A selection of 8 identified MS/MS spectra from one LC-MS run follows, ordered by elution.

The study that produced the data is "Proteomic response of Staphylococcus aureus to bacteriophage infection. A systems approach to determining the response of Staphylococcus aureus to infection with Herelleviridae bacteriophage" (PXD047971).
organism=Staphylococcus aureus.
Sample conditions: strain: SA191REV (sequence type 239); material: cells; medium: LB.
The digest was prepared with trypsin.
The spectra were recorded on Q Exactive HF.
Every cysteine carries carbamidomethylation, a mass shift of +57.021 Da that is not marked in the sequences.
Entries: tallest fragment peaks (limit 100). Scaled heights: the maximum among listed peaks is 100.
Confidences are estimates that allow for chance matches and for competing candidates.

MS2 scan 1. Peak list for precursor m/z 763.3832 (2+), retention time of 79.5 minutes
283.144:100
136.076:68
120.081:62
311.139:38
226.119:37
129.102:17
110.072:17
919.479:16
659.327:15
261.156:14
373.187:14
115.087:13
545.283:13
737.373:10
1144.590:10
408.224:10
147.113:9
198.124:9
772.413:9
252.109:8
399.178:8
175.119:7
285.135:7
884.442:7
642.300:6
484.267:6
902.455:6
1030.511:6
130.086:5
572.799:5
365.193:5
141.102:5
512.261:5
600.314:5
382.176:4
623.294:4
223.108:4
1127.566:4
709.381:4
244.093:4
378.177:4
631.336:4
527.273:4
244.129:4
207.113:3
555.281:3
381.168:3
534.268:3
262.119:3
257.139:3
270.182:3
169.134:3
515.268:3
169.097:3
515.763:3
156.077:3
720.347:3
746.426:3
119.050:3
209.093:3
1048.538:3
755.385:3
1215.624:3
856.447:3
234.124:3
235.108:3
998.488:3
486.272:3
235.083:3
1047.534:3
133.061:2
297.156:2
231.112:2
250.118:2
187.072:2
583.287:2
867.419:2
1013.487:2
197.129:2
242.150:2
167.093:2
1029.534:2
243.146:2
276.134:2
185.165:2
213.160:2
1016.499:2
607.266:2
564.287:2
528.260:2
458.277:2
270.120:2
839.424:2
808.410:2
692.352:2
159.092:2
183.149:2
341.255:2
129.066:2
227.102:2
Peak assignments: 147.113 y1; 261.156 y2; 408.224 y3; 545.283 y4; 659.327 y5; 772.413 y6; 919.479 y7; 1047.534 y8; 1144.590 y9; 572.799 y9^2; 1215.624 y10; 311.139 b2; 382.176 b3; 129.102 y1-H2O; 130.086 y1-NH3; 243.146 y2-H2O; 244.129 y2-NH3; 527.273 y4-H2O; 528.260 y4-NH3; 642.300 y5-NH3; 755.385 y6-NH3; 902.455 y7-NH3; 1030.511 y8-NH3; 515.763 y8-NH3^2; 1127.566 y9-NH3; 564.287 y9-NH3^2; 283.144 a2; 141.102 internal AP-CO; 169.097 internal AP; 198.124 internal PQ-CO; 207.113 internal YA-CO; 226.119 internal PQ; 234.124 internal FN-CO; 235.108 internal YA; 252.109 internal NH; 257.139 internal HF-CO; 262.119 internal FN; 276.134 internal QF; 285.135 internal HF; 297.156 internal APQ; 365.193 internal LNH; 373.187 internal PQF; 399.178 internal NHF; 486.272 internal PQFL; 512.261 internal FLNH; 600.314 internal PQFLN; 737.373 internal PQFLNH; 110.072 H immonium; 120.081 F immonium; 136.076 Y immonium; 1048.538 y8 M+1
First choice: FYAPQFLNHFNK
Estimated probability: 99%

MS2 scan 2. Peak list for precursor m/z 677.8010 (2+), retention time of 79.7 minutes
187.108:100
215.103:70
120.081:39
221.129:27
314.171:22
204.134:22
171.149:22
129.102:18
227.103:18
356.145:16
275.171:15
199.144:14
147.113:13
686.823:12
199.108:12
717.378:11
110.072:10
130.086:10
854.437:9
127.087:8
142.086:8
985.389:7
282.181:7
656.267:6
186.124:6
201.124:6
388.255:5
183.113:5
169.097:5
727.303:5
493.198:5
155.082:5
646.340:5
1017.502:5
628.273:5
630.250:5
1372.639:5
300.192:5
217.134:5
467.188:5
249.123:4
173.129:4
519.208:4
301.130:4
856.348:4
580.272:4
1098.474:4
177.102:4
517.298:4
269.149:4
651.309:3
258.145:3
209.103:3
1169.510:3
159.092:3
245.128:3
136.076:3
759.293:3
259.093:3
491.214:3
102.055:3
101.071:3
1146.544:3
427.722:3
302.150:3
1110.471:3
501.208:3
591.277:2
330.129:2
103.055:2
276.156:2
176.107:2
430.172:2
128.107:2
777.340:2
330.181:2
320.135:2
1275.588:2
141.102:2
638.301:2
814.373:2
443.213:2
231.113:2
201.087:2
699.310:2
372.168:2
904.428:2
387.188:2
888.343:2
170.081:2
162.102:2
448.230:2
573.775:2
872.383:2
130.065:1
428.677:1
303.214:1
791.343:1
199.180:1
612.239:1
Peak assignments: 147.113 y1; 276.156 y2; 591.277 y4; 777.340 y6; 1110.471 y9; 245.128 b2; 302.150 b3; 129.102 y1-H2O; 130.086 y1-NH3; 258.145 y2-H2O; 387.188 y3-H2O; 217.134 a2; 102.055 E immonium; 120.081 F immonium; 159.092 W immonium
First choice: FPGFEGEWEEK
Estimated probability: 90%
Probable second peptide in the scan: DVVVTFPEEYHAEELAGK [z=3] - 204.134 y2; 215.103 b2; 275.171 y3; 314.171 b3; 388.255 y4; 517.298 y5; 646.340 y6; 717.378 y7; 854.437 y8; 1017.502 y9; 1146.544 y10; 1275.588 y11; 1372.639 y12

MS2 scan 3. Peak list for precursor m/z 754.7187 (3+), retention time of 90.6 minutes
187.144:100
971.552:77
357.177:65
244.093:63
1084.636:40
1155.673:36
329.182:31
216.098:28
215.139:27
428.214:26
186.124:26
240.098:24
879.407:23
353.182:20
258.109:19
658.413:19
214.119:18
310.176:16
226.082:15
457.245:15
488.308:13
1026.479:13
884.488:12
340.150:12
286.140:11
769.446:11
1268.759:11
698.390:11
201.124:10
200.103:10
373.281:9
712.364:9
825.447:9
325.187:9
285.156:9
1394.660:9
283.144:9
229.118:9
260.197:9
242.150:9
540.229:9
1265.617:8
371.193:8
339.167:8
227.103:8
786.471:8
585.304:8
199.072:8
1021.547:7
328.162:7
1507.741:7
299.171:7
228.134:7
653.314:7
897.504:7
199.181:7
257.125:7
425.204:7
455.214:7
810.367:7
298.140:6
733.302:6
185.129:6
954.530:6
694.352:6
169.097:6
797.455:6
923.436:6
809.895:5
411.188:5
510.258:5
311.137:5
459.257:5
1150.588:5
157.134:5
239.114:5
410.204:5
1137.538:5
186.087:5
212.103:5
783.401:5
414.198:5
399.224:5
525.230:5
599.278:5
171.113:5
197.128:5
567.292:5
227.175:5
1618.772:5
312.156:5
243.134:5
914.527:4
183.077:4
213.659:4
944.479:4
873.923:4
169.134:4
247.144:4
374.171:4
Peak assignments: 310.176 y2; 457.245 y3; 585.304 y4; 698.390 y5; 797.455 y6; 884.488 y7; 1021.547 y8; 1150.588 y9; 1265.617 y10; 1394.660 y11; 1507.741 y12; 215.139 b2; 329.182 b3; 567.292 y4-H2O; 1618.772 y13-NH3; 809.895 y13-NH3^2; 873.923 y14-NH3^2; 197.128 b2-H2O; 312.156 b3-NH3; 187.144 a2; 285.156 internal NVA; 299.171 internal VAQ; 328.162 internal AQQ
First choice: TINVAQQLEDEHSVLQFYK
Estimated probability: 99%
Probable second peptide in the scan: EQLIFPEIDYDK [z=2] - 258.109 b2; 371.193 b3; 425.204 y3; 540.229 y4; 653.314 y5; 879.407 y7; 1026.479 y8

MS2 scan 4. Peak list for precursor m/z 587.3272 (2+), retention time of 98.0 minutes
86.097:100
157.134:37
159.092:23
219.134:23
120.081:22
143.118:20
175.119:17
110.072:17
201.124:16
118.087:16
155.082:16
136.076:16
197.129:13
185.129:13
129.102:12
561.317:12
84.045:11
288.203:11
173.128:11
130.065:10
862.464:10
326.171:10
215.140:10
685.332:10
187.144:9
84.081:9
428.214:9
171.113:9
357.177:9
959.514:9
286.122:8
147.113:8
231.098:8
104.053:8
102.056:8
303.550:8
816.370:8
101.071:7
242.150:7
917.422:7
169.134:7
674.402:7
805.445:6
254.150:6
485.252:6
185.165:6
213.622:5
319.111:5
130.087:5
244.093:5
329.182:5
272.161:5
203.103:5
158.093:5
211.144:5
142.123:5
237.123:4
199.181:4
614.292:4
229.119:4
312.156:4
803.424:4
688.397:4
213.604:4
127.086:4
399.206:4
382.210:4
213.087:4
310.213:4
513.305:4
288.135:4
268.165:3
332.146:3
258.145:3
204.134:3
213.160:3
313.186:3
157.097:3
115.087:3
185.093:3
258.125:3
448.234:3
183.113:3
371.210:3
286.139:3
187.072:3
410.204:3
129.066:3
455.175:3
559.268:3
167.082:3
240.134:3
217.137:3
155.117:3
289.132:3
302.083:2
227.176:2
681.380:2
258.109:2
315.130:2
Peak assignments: 175.119 y1; 448.234 y4; 561.317 y5; 674.402 y6; 805.445 y7; 862.464 y8; 959.514 y9; 215.140 b2; 158.093 y1-NH3; 289.132 y2-NH3; 197.129 b2-H2O; 187.144 a2; 286.122 internal PGM; 399.206 internal PGMI; 86.097 L/I immonium; 104.053 M immonium
First choice: ITPGMILAAMR
Estimated probability: 99%

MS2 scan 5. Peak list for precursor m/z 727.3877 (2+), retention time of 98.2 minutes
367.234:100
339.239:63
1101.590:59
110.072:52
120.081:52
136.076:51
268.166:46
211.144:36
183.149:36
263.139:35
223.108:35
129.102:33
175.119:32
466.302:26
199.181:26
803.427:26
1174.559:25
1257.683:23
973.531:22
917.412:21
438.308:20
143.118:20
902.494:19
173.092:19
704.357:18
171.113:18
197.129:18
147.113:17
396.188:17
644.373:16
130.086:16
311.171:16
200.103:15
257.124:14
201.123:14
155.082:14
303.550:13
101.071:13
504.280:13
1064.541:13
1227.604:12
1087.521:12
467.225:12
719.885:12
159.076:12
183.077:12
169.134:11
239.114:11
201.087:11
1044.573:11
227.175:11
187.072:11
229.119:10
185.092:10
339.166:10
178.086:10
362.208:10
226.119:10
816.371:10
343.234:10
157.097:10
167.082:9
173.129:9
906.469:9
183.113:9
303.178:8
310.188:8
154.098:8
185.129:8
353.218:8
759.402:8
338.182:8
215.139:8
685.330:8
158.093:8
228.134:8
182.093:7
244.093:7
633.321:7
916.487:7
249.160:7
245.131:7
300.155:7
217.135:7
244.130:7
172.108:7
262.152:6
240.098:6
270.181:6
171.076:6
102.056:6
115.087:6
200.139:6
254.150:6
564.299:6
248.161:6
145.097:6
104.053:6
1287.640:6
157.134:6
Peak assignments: 175.119 y1; 303.178 y2; 644.373 y5; 759.402 y6; 906.469 y7; 1064.541 y9; 1227.604 y10; 227.175 b2; 158.093 y1-NH3; 199.181 a2; 101.071 Q immonium; 102.056 E immonium; 120.081 F immonium; 136.076 Y immonium
First choice: ILYSAFDLVEQR
Estimated probability: 99%

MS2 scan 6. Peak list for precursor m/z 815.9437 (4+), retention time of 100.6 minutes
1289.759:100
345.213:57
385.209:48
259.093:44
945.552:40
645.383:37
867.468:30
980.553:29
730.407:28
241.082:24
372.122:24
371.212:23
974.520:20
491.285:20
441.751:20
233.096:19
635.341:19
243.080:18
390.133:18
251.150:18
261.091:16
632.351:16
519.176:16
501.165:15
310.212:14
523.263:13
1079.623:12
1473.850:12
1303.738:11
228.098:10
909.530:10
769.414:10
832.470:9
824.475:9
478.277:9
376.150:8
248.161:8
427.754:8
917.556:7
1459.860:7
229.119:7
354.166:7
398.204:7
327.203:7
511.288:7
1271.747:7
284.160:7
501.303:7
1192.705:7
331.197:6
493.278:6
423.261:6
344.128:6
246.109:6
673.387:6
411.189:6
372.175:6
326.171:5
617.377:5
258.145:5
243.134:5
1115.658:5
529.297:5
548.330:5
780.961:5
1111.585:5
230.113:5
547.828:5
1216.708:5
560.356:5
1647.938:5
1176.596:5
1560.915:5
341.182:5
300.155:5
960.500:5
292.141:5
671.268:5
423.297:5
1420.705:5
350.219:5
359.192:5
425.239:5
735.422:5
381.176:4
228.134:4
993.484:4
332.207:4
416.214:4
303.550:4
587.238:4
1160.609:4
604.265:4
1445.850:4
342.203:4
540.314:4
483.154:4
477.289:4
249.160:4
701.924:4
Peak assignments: 423.261 y3; 635.341 y5; 974.520 y8; 1111.585 y9; 251.150 b2; 350.219 b3; 478.277 b4; 632.351 b6; 769.414 b7; 385.209 b7^2; 441.751 b8^2; 491.285 b9^2; 547.828 b10^2; 730.407 y6-H2O; 332.207 b3-H2O; 1473.850 b14-NH3; 284.160 internal SPV; 292.141 internal PGH; 300.155 internal LDA; 310.212 internal PVL; 326.171 internal IPD; 376.150 internal PDY; 425.239 internal PVLD; 617.377 internal PGHIVL; 548.330 b10^2 M+1
First choice: HIVQPGHIVLISPVLDATMQHPEIPDYLK
Estimated probability: 90%
Probable second peptide in the scan: VLEMSIEELDLSVR [z=2] - 342.203 b3; 960.500 y8; 1160.609 y10; 1420.705 y12

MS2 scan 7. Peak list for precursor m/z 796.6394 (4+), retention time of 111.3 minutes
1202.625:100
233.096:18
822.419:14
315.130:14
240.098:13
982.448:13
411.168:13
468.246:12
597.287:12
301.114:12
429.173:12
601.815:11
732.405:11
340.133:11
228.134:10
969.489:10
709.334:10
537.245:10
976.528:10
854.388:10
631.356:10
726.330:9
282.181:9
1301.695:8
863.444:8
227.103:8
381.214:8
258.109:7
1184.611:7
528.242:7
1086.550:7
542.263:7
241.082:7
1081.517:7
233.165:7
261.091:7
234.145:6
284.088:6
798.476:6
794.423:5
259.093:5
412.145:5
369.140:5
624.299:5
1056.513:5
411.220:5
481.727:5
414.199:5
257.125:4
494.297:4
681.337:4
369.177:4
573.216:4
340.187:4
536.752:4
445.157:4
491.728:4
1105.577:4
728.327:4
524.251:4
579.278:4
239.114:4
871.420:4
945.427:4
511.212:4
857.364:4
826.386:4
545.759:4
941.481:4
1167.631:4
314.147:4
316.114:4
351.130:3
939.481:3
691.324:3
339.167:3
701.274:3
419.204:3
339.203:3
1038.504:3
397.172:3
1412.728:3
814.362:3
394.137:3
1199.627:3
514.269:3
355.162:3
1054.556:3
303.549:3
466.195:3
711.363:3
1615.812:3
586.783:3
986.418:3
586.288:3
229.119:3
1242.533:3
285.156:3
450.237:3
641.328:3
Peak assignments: 234.145 y2; 381.214 y3; 494.297 y4; 631.356 y5; 732.405 y6; 863.444 y7; 976.528 y8; 1105.577 y9; 1202.625 y10; 601.815 y10^2; 1301.695 y11; 1615.812 y14; 261.091 b2; 542.263 b5; 728.327 b7; 857.364 b8; 986.418 b9; 1242.533 b11; 1184.611 y10-H2O; 1412.728 y12-NH3; 340.133 b3-H2O; 411.168 b4-H2O; 524.251 b5-H2O; 233.096 a2; 514.269 a5; 227.103 internal PE; 228.134 internal QV; 239.114 internal TH; 240.098 internal EQ-H2O; 241.082 internal EE-H2O; 257.125 internal QQ; 258.109 internal EQ; 259.093 internal EE; 282.181 internal PAL; 285.156 internal ING; 301.114 internal NGE; 315.130 internal GEQ; 316.114 internal GEE; 339.203 internal PALG; 340.187 internal PEL; 414.199 internal INGE; 429.173 internal NGEQ; 445.157 internal GEEE; 468.246 internal PALGE; 597.287 internal PALGEE; 709.334 internal PELMTH
First choice: EMPALGEEEQQVINGEQVPELMTHLFSK
Estimated probability: 99%

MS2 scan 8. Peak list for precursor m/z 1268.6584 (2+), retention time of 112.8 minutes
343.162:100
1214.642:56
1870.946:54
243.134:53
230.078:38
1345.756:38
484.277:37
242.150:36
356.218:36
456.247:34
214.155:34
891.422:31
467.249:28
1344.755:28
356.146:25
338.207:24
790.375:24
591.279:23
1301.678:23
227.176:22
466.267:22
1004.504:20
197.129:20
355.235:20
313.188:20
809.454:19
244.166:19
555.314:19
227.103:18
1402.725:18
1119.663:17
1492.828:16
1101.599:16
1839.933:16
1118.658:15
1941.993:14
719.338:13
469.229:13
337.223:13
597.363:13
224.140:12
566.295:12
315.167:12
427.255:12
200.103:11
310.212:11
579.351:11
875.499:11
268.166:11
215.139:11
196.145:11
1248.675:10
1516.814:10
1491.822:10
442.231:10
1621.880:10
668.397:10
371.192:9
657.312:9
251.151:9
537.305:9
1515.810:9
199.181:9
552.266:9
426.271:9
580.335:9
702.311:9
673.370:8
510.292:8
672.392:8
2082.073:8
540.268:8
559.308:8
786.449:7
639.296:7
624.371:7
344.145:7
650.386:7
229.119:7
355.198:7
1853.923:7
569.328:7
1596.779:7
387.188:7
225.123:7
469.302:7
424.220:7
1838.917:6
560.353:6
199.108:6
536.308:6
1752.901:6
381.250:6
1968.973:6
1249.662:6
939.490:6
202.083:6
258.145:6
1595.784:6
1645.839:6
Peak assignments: 244.166 y2; 559.308 y5; 672.392 y6; 809.454 y7; 1118.658 y10; 1344.755 y12; 1491.822 y13; 230.078 b2; 343.162 b3; 456.247 b4; 569.328 b5; 355.198 y3-H2O; 202.083 a2; 315.167 a3; 310.212 internal PVI; 338.207 internal ILE-H2O; 356.218 internal ILE; 469.302 internal IILE; 536.308 internal PEPVI; 560.353 internal PVIHL; 673.370 internal PEPVIH; 1119.663 y10 M+1; 1345.756 y12 M+1; 1492.828 y13 M+1
First choice: NDIILESMEFPEPVIHLSVEPK
Estimated probability: 99%